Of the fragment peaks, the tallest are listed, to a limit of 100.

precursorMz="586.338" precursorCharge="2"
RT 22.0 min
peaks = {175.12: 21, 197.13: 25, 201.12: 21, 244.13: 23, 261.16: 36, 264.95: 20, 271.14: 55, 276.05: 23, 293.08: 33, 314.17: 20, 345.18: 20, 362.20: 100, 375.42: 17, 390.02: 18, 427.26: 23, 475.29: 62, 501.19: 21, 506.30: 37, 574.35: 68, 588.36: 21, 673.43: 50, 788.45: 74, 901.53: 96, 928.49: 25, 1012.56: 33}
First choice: AAQLDVVITNK
Certainty: low, 50%
Also possible: AAQLDVVLTNK (low, 50%)
Ions assigned for the first candidate: 244.13 = y2-NH3+ | 261.16 = y2+ | 271.14 = b3+ | 314.17 = int(DVV) | 345.18 = y3-NH3+ | 362.20 = y3+ | 427.26 = int(LDVV) | 475.29 = y4+ | 506.30 = y9-H2O++ | 574.35 = y5+ | 673.43 = y6+ | 788.45 = y7+ | 901.53 = y8+ | 1012.56 = y9-NH3+

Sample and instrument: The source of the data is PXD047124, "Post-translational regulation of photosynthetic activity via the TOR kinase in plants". Sample origin: Nicotiana benthamiana. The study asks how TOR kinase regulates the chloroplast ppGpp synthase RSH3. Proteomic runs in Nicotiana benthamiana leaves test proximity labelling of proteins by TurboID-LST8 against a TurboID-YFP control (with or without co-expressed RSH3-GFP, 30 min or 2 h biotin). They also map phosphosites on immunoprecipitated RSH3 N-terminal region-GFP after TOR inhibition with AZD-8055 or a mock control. Experimental condition: material: leaf; treatment: biotin labelling; extract: streptavidin enrichment of biotinylated proteins. The protein sample was treated with trypsin for digestion. Instrument = Q Exactive; fragmentation = HCD.